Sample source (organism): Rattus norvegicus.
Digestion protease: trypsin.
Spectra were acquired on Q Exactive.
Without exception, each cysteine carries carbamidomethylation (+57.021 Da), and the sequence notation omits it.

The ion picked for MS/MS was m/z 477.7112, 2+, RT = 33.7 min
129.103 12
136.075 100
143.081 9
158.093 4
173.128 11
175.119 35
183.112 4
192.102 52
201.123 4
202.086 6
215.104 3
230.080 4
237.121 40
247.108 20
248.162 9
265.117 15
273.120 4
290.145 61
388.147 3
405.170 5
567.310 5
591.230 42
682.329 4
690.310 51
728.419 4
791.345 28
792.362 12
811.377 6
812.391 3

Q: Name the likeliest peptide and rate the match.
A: YTVDADDR (very high)

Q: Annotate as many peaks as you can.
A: 175.119 [y1], 290.145 [y2], 405.170 [y3], 591.230 [y5], 690.310 [y6], 791.345 [y7], 265.117 [b2], 158.093 [y1-NH3], 273.120 [y2-NH3], 388.147 [y3-NH3], 247.108 [b2-H2O], 237.121 [a2], 173.128 [internal TV-CO], 183.112 [internal TV-H2O], 201.123 [internal TV], 215.104 [internal VD], 136.075 [Imm-Y]

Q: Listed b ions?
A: b2.